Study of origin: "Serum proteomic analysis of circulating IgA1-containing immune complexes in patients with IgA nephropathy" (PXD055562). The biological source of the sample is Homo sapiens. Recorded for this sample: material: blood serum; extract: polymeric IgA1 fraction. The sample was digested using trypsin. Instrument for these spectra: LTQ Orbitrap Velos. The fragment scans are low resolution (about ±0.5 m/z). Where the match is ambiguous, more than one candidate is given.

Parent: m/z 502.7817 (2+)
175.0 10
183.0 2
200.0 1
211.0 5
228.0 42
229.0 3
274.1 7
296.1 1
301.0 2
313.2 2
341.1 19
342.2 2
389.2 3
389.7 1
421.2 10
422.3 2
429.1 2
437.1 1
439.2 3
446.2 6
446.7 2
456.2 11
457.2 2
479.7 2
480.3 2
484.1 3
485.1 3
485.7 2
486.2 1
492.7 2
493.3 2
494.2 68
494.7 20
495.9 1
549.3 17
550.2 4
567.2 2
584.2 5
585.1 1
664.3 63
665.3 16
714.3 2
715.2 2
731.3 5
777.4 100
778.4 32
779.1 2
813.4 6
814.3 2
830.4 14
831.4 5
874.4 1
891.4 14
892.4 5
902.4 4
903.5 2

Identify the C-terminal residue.
Arginine [R].

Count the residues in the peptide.
Residue count: 8.

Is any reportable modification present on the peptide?
No modifications to list.

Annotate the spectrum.
175.0 → y1 +R
274.1 → y2 +V
421.2 → y3 +F
549.3 → y4 +Q
664.3 → y5 +D
777.4 → y6 +I
389.2 → y6^2
891.4 → y7 +N
446.2 → y7^2
228.0 → b2 +IN
341.1 → b3 +I
456.2 → b4 +D
584.2 → b5 +Q
731.3 → b6 +F
830.4 → b7 +V
211.0 → b2-NH3
439.2 → b4-NH3
567.2 → b5-NH3
714.3 → b6-NH3
813.4 → b7-NH3
494.2 → parent-H2O^2
494.7 → parent-NH3^2
422.3 → y3 isotope
457.2 → b4 isotope
550.2 → y4 isotope
585.1 → b5 isotope
665.3 → y5 isotope
778.4 → y6 isotope
814.3 → b7-NH3 isotope
831.4 → b7 isotope
892.4 → y7 isotope

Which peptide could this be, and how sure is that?
INIDQFVR
How sure: 99%

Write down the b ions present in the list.
b2, b3, b4, b5, b6 and b7.

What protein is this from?
Apolipoprotein B-100 (APOB, P04114), residues 2102 to 2109.